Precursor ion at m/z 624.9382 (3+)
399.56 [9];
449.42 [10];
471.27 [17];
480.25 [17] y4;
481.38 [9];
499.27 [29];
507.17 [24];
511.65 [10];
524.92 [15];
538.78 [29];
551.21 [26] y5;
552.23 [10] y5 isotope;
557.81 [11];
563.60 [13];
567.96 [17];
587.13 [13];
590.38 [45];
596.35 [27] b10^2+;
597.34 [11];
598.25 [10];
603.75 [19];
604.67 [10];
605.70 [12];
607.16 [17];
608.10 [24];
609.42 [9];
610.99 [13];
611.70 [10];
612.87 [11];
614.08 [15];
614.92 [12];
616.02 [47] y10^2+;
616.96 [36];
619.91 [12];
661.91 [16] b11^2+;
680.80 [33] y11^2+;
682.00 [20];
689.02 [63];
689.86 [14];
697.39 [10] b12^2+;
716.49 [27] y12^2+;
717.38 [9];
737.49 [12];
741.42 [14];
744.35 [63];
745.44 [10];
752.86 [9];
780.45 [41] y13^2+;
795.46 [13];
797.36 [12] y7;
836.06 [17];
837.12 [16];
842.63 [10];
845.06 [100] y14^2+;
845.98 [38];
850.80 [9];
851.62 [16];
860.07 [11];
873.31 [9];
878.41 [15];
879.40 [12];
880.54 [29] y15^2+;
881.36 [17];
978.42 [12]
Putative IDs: {"LAEQAERYDDMADAM(ox)K": 0.90}
Modifications: oxidation on M15
Chemical formula: C76H121N21O30S2
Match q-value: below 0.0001
Protein match: 14-3-3 protein zeta (CGI_10014966, K1P9N7)
Protein's organism: Magallana gigas
Observed mass: 1871.793 Da
Residues whose order the peaks leave open: R7-D9, D13-K16

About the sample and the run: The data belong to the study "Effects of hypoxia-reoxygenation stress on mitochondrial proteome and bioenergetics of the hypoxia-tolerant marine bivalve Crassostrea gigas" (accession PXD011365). The sample analysed here came from Magallana gigas. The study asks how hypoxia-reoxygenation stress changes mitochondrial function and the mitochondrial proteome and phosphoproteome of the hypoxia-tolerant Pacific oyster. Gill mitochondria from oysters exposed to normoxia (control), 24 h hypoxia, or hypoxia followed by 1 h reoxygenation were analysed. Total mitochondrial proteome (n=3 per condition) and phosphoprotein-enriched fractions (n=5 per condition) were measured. Sample conditions: material: gill mitochondria; extract: phosphoprotein-enriched mitochondrial proteins. The protease here was trypsin. Fragment masses are of low resolution, good to about 0.5 m/z.